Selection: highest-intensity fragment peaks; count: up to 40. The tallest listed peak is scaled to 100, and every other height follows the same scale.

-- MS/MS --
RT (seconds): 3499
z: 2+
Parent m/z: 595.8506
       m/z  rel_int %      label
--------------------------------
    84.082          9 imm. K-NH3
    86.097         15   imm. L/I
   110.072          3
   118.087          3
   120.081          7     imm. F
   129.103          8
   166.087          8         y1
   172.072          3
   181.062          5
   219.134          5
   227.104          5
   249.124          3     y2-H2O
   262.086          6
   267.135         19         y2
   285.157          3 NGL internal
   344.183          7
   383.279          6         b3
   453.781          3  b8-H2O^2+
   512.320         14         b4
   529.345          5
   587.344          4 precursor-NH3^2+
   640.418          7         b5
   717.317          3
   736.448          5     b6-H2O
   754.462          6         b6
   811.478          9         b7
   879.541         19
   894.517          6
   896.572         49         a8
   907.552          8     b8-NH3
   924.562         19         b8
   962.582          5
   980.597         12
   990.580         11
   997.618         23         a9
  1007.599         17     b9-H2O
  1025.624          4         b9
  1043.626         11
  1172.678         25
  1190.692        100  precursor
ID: RLLEKNGLTF 0.99
Intensity explained: 71% | Cleavages seen: 7 of 9 | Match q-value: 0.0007 | From protein: Inositol-tetrakisphosphate 1-kinase (ITPK1, Q13572) | Residues: 143-152 | Neutral mass: 1189.687 Da

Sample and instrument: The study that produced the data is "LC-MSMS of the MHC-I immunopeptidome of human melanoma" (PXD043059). The specimen is from Homo sapiens. Experimental condition: extract: MHC class I immunoprecipitated peptides. Digestion protocol: none (no protease). The experiment used orbitrap as its mass spectrometer.